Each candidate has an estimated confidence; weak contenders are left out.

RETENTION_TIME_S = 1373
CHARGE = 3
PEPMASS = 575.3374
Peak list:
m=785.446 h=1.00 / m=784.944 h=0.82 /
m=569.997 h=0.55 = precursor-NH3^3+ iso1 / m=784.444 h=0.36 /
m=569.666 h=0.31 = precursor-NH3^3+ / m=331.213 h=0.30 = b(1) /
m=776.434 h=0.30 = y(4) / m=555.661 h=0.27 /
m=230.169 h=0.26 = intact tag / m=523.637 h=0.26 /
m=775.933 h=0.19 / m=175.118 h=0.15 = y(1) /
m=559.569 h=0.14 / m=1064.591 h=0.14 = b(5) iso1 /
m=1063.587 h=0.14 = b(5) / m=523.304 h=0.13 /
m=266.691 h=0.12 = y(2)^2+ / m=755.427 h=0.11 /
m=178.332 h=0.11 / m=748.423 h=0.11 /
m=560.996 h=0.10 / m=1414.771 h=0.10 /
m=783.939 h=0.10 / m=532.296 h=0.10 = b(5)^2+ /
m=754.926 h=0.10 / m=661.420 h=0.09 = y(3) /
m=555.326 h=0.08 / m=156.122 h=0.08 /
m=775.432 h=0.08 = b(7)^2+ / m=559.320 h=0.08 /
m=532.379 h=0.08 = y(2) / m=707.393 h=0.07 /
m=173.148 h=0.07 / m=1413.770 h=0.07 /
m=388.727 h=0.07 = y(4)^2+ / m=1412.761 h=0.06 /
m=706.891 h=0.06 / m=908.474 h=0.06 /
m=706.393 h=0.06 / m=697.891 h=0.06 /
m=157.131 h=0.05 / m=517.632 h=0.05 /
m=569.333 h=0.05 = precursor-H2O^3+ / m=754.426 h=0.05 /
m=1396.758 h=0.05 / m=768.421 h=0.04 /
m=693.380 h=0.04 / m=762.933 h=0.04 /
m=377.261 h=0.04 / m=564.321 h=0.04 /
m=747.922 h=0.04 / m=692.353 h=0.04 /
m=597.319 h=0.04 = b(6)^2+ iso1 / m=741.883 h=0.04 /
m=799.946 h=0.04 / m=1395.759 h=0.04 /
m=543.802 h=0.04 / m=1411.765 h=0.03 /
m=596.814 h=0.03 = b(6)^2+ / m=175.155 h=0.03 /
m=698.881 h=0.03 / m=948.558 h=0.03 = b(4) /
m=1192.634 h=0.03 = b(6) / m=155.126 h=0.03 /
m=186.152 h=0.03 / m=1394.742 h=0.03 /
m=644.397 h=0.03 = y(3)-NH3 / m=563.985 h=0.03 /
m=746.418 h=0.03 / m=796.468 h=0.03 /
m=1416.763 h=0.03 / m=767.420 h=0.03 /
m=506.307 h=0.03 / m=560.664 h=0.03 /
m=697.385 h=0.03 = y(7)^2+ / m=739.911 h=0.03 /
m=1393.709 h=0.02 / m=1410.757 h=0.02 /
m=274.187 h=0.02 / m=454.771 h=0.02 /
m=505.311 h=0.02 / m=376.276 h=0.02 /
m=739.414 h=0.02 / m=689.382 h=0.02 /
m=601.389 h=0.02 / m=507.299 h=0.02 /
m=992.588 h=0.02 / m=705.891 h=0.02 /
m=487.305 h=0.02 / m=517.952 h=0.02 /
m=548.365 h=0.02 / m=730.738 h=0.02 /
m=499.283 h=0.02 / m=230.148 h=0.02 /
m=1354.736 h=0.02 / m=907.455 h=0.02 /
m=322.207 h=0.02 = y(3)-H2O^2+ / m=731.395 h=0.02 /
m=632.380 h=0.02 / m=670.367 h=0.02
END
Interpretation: (+229.16)-TMK(+229.16)EDEK(+229.16)R
Assignment confidence: very high, 98%
PTMs: a TMT 6/10/11-plex tag on the N-terminus, a TMT 6/10/11-plex tag on K3 and a TMT 6/10/11-plex tag on K7
Explained intensity: 32%
Bonds covered: 5 of 7
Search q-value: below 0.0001
Protein: Apoptosis-inducing factor 1, mitochondrial (AIFM1, O95831)
Residues: 87-94
Precursor neutral mass: 1722.990 Da
Order taken from the database: M2-E4

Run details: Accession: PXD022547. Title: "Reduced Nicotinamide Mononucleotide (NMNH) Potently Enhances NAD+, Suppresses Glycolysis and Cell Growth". Species of origin: Homo sapiens. Recorded for this sample: material: cultured cells. Proteins were digested with trypsin. Mass spectrometer: Orbitrap Fusion Lumos. Fragmentation method: HCD.